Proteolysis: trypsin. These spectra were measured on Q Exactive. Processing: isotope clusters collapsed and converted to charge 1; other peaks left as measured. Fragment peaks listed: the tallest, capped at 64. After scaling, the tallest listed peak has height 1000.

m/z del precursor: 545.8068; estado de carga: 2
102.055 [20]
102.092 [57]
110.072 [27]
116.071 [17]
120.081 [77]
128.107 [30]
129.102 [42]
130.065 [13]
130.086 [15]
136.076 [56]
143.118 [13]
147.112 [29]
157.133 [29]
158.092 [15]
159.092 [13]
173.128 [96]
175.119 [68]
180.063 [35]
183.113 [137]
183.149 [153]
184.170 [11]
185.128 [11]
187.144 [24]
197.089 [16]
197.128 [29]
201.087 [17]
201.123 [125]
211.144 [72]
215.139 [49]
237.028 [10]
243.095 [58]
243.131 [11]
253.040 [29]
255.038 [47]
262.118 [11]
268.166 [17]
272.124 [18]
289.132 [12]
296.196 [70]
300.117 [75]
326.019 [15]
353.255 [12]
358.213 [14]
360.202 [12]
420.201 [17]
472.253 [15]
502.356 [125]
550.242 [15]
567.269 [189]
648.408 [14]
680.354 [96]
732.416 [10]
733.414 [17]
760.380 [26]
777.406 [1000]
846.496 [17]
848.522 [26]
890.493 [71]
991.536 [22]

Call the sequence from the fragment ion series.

From precursor m/z 545.8068 and charge 2+, the neutral mass comes to 1089.599 Da.

y series | from C-terminus | start H2O + H+ (19.018):
y1 175.119: +156.101 = R
y3 420.201: +245.082 = perhaps M + N (order unknown)
y4 567.269: +147.068 = F
y5 680.354: +113.085 = L/I
y6 777.406: +97.052 = P
y7 890.493: +113.087 = L/I
y8 991.536: +101.043 = T
Whole peptide (MH+) minus the last y ion: 99.07 = V

The steps fix VTLPLF<245.082>R, where a mass stands for residues that they leave open. Read L as L or I.

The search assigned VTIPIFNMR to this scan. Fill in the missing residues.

The gap of 245.082 is NM, calculated 245.083.
The peptide's calculated mass is 1089.600 Da.

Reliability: 0.99
Peak annotations: y1 175.119, y3 420.201, y4 567.269, y5 680.354, y6 777.406, y7 890.493, y8 991.536, b2 201.123, y1-NH3 158.092, y2-NH3 289.132, y4-NH3 550.242, y6-NH3 760.380, b2-H2O 183.113, b3-H2O 296.196, a2 173.128, internal IP-CO 183.149, internal TI-CO 187.144, internal TI-H2O 197.128, internal IP 211.144, internal TI 215.139, internal FN 262.118, internal PIF 358.213, internal PIFN 472.253, imm F 120.081